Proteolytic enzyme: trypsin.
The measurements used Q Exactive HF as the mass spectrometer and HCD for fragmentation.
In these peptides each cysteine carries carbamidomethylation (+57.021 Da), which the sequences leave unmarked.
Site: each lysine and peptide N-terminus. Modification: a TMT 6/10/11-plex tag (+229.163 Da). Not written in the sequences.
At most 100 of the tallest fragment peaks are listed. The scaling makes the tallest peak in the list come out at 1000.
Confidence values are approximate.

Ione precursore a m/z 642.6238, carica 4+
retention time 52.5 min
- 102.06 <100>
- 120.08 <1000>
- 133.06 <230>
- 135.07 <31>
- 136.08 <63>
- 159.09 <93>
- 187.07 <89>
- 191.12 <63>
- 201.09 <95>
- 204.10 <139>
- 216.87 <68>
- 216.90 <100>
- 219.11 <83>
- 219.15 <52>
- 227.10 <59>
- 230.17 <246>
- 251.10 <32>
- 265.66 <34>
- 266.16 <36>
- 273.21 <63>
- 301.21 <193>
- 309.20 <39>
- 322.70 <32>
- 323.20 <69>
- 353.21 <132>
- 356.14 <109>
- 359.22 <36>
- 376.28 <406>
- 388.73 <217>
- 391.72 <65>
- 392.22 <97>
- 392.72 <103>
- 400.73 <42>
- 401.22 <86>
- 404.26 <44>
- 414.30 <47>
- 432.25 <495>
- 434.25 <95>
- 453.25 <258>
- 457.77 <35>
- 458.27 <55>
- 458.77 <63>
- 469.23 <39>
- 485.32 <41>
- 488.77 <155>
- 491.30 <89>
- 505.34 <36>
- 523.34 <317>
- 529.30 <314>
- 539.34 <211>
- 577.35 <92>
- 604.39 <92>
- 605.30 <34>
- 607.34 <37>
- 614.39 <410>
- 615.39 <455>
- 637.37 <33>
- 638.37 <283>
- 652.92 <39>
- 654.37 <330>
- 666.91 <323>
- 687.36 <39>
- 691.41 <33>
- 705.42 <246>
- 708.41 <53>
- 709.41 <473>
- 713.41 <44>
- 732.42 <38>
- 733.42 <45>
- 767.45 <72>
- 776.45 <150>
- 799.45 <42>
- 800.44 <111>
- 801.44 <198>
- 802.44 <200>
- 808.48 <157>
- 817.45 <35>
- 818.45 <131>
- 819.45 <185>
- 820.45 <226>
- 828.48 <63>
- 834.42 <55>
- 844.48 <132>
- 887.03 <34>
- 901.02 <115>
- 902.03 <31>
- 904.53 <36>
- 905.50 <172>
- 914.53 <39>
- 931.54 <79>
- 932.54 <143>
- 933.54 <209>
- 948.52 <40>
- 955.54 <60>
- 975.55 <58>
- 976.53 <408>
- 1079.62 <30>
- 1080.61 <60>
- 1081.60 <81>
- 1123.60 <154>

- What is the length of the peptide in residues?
  15 residues.

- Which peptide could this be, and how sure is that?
  EIGLWFKPEELIDYK - near certain

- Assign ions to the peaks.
  102.06: E immonium
120.08: F immonium
136.08: Y immonium
159.09: W immonium
230.17: tag ion
356.14: int PEE
359.22: b1
376.28: y1
469.23: int PEEL
539.34: y2
638.37: precursor-17^4
654.37: y3
666.91: b7^2
691.41: int WFK
767.45: y4
828.48: b5
844.48: b10^2
901.02: b11^2
975.55: b6

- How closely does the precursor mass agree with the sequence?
  The theoretical value, m/z 642.6237, yields a relative error of +0.2 ppm.